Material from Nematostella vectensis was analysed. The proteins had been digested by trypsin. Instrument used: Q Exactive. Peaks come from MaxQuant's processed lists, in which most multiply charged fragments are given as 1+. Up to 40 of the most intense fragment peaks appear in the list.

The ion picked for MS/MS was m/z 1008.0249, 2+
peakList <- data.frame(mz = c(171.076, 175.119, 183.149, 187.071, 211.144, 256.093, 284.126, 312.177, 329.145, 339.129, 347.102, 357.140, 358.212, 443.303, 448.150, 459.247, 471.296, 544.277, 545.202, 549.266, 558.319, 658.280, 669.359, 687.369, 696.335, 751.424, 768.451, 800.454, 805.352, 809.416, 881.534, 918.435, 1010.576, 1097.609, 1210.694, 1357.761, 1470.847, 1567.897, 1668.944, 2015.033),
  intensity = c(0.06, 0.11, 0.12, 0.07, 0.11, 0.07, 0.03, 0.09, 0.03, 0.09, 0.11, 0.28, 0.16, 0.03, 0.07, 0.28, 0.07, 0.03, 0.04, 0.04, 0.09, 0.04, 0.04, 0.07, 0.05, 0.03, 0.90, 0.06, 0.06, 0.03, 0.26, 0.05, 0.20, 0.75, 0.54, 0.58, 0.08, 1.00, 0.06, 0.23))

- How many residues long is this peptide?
  Peptide length = 17 residues.

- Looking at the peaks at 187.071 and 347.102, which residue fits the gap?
  The match is cysteine (C) with carbamidomethylation: gap 160.031, residue mass 160.031.

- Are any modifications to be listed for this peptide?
  Yes, carbamidomethylation on C3.

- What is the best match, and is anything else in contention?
  ADC[Carbamidomethyl]TPIFLSEIPLVFHR
Confidence: confident, 99%
Other candidates: nothing close

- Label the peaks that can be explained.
  y1 at 175.119, y2 at 312.177, y3 at 459.247, y4 at 558.319, y6 at 768.451, y7 at 881.534, y8 at 1010.576, y9 at 1097.609, y10 at 1210.694, y11 at 1357.761, y12 at 1470.847, y13 at 1567.897, y14 at 1668.944, b2 at 187.071, b3 at 347.102, b4 at 448.150, b5 at 545.202, b6 at 658.280, b7 at 805.352, b8 at 918.435, y6-NH3 at 751.424, parent at 2015.033, int PI-CO at 183.149, int PI at 211.144, int PIF at 358.212, int PIFL at 471.296, int PIFLSE at 687.369

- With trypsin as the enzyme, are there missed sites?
  No, none.